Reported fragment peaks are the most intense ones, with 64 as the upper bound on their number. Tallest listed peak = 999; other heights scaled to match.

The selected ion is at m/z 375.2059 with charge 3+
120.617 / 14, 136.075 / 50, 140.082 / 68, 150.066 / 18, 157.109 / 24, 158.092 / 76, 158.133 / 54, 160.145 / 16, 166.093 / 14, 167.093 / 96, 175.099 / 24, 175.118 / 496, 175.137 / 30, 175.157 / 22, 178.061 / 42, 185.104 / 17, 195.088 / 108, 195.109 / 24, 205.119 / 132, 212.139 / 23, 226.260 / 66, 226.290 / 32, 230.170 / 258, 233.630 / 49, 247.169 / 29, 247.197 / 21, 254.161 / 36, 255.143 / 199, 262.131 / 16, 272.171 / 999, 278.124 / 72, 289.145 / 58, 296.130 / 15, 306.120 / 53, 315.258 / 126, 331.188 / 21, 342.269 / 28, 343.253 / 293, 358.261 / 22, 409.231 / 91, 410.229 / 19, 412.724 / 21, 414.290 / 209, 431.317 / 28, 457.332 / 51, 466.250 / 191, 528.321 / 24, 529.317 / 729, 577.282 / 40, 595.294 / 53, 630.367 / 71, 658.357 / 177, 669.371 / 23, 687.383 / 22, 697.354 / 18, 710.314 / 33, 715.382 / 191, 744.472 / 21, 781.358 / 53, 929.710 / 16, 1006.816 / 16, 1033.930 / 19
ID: (tmt)-IADEGHPR, probability 0.99
PTMs: a TMT 6/10/11-plex tag on the N-terminus
Theoretical neutral mass: 1122.5985 Da
Error: -2.3 ppm
Matched intensity: 82%
Organism: Homo sapiens
Observed mass: 1122.596 Da
Residues whose order the peaks leave open: none
Fragment assignments:
157.11: y1-H2O
158.09: y1-NH3
167.09: GH-CO internal
175.12: y1
195.09: GH internal
205.12: y3++
230.17: whole tag
233.63: y4++
254.16: y2-H2O
255.14: y2-NH3
272.17: y2
289.15: y5-H2O++
315.26: a1
343.25: b1
409.23: y3
414.29: b2
466.25: y4
529.32: b3
577.28: y5-H2O
595.29: y5
630.37: a4
658.36: b4
687.38: a5
710.31: y6
715.38: b5
781.36: y7

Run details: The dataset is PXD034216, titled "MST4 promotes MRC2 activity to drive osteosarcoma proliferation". Derived from Homo sapiens. The peptides come from proteins digested with trypsin. Instrument = Orbitrap Fusion; fragmentation = HCD.